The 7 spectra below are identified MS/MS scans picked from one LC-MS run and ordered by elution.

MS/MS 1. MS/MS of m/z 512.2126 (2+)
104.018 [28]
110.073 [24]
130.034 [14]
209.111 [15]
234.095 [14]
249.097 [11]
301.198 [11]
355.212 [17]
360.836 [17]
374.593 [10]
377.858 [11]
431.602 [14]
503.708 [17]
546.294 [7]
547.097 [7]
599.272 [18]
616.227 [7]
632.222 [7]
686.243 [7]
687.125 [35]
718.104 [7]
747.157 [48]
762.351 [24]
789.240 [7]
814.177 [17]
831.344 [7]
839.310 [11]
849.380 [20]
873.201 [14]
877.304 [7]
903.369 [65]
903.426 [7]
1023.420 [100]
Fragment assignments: y3 (355.212), y5 (599.272), y6 (762.351), y7 (849.380), b7 (877.304), a2 (234.095), prec-NH3^2 (503.708), imm. H (110.073)
Sequence: C[+71.0371]SYDEHAK (prob. 90%)

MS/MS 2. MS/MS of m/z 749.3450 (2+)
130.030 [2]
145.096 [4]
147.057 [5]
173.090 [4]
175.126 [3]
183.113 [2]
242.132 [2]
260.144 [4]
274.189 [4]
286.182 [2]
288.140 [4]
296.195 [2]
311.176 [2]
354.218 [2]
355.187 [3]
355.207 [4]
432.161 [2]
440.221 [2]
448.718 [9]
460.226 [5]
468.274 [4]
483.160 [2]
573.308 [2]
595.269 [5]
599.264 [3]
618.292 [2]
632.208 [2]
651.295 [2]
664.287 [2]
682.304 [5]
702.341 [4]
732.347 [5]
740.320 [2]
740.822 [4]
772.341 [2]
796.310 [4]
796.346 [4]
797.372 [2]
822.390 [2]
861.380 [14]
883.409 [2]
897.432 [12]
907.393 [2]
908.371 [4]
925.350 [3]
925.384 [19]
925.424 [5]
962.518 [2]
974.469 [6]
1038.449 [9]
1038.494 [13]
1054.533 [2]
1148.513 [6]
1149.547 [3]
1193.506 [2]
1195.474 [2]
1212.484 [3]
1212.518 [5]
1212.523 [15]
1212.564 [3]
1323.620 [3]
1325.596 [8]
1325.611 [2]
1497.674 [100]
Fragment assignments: y2 (274.189), y4 (595.269), y5 (682.304), y6 (796.346), y7 (925.384), y9 (1212.518), y10 (1325.596), b2 (173.090), b4 (460.226), b5 (573.308), b6 (702.341), y5-H2O (664.287), y6-CH4SO (732.347), y7-H2O (907.393), y7-NH3 (908.371), y8-CH4SO (974.469), y9-CH4SO (1148.513), y9-NH3 (1195.474), a2 (145.096), prec-NH3^2 (740.822)
Sequence: TAIC[+71.0371]IENSC[+71.0371]M[+15.9949]VR (prob. 90%)

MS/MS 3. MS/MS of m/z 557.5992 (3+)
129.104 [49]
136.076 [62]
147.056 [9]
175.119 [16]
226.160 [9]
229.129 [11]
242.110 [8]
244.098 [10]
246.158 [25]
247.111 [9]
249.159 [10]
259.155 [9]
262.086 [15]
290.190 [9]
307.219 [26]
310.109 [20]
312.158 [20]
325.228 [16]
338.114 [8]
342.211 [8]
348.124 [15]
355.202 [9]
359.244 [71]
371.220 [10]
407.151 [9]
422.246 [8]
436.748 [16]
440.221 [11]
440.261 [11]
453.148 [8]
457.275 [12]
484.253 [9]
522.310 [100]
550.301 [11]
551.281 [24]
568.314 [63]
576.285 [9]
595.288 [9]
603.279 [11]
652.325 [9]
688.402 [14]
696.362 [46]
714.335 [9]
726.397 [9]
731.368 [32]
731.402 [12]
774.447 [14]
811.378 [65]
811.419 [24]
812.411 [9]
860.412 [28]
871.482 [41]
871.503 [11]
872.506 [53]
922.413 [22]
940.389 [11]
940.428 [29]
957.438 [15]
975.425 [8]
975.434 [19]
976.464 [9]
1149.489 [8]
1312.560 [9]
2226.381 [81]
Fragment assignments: y1 (175.119), y2 (246.158), y3 (359.244), y4 (522.310), y5 (696.362), y6 (811.378), y7 (940.428), b2 (226.160), b3 (325.228), b4 (440.261), b5 (568.314), b6 (731.368), b7 (860.412), b8 (975.434), b9 (1149.489), b10 (1312.560), y2-NH3 (229.129), y3-NH3 (342.211), y7-H2O (922.413), b3-H2O (307.219), b4-H2O (422.246), b5-H2O (550.301), b5-NH3 (551.281), b6-NH3 (714.335), b8-H2O (957.438), int. PVD (312.158), int. PVDQ (440.221), int. DC[+71.0371]Y (453.148), int. PVDQY (603.279), imm. Y (136.076)
Sequence: KPVDQYEDC[+71.0371]YLAR (prob. 90%)

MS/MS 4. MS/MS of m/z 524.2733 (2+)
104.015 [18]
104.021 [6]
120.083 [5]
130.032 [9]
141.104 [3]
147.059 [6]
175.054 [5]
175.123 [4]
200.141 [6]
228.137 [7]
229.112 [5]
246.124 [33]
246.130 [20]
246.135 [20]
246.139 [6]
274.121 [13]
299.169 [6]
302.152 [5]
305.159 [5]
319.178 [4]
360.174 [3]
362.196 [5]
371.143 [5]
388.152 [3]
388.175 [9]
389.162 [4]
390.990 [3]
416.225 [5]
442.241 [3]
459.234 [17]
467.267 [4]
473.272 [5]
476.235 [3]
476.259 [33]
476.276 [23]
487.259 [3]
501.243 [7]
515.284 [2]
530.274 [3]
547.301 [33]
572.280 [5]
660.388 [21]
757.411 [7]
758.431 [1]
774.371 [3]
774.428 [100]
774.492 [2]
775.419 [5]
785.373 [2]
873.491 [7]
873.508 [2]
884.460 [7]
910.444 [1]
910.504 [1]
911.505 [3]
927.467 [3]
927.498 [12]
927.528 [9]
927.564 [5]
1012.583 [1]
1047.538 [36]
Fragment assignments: y4 (476.259), y5 (547.301), y6 (660.388), y7 (774.428), y8 (873.491), b2 (274.121), b4 (501.243), b5 (572.280), y2-NH3 (305.159), y4-NH3 (459.234), y5-NH3 (530.274), y7-NH3 (757.411), b3-NH3 (371.143), a1 (147.059), a2 (246.124), a3 (360.174), prec (1047.538), int. NLA (299.169), int. PGF (302.152), imm. F (120.083)
Sequence: C[+71.0371]VNLAPGFR (prob. 90%)

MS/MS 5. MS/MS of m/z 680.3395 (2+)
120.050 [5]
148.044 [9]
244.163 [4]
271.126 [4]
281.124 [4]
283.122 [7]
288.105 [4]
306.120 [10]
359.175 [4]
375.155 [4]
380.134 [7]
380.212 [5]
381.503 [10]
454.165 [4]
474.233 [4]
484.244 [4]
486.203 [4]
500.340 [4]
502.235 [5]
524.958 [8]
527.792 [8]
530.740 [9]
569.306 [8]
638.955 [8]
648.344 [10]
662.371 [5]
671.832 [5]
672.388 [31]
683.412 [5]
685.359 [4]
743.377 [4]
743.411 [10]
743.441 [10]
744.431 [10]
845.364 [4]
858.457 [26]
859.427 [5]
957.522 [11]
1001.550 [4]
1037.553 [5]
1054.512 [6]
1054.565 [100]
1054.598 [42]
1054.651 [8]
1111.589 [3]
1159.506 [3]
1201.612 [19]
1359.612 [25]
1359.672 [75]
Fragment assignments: y5 (672.388), y7 (858.457), y8 (957.522), y9^2 (527.792), y10 (1201.612), b5 (502.235), y9-NH3 (1037.553), b3-H2O (288.105), prec-CH4SO^2 (648.344), prec-NH3^2 (671.832), prec (1359.672)
Sequence: SAM[+15.9949]PVDAPLC[+71.0371]LR (prob. 90%)

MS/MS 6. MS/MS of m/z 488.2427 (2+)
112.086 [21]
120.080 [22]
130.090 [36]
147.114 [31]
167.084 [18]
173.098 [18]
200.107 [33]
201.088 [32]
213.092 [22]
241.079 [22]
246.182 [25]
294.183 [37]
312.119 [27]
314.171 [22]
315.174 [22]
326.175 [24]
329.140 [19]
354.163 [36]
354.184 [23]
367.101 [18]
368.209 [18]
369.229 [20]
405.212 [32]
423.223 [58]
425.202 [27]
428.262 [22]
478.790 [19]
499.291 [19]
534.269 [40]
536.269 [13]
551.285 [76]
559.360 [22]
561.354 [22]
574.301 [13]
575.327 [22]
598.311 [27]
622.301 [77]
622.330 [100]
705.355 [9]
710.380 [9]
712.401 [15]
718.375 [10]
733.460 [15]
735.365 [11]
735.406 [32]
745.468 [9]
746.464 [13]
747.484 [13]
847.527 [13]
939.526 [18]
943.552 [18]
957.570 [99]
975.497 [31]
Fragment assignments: y1 (147.114), y2 (294.183), y3 (423.223), y4 (551.285), y5 (622.330), y6 (735.406), y6^2 (368.209), b2 (241.079), b3 (354.163), b4 (425.202), y3-H2O (405.212), y6-NH3 (718.375), a3 (326.175), int. EIA (314.171), imm. F (120.080)
Sequence: [-17.0265]-QEIAQEFK (prob. 99%)
Molecular formula: C44H66N10O15; Error: -0.1 ppm; Explained intensity: 38%; Bond coverage: 6 of 7; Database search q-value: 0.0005; Order not fixed by the main ion series: Q1-E2

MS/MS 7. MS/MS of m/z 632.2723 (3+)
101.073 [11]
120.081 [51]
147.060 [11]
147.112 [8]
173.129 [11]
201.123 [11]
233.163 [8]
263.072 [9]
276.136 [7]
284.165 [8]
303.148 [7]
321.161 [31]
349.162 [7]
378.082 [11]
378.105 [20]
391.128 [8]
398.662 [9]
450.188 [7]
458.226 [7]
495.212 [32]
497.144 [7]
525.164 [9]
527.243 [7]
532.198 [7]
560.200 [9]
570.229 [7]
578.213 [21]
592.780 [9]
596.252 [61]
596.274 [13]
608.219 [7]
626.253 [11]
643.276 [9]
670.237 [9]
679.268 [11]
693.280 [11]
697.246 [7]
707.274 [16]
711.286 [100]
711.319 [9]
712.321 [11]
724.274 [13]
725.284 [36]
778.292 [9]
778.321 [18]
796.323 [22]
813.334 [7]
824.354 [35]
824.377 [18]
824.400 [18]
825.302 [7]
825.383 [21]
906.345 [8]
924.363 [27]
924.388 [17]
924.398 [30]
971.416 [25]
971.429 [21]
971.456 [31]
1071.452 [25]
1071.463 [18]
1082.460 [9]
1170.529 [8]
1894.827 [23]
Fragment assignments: y1 (147.112), y2 (321.161), y3 (495.212), y4 (596.252), y5 (711.286), y6 (824.354), y7 (971.429), y9 (1170.529), b2 (201.123), b5 (578.213), b6 (725.284), b7 (796.323), b8 (924.388), b9 (1071.452), y2-H2O (303.148), y5-H2O (693.280), y8-NH3 (1082.460), b5-H2O (560.200), b6-H2O (707.274), b7-H2O (778.321), a2 (173.129), int. M[+15.9949]D (263.072), int. QF (276.136), int. DTC[+71.0371] (391.128), int. M[+15.9949]DDF (525.164), imm. F (120.081)
Sequence: TVM[+15.9949]DDFAQFLDTC[+71.0371]C[+71.0371]K (prob. 90%)

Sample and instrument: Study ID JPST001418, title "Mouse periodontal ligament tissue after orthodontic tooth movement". In terms of species, the sample is from Mus musculus. PFA-fixed, EDTA-decalcified cryosections, laser microdissection; SDS extraction, in-gel trypsin digestion; nanoLC C18 40-min gradient on TripleTOF 5600+, data-dependent acquisition, triplicate injections; Mascot search, spectral counting. Sample details: strain: C57BL/6J; material: periodontal ligament, mesial side (compression); treatment: none (contralateral control molar); time: 14 days. Proteins were digested with trypsin. For these measurements the instrument was TripleTOF 5600.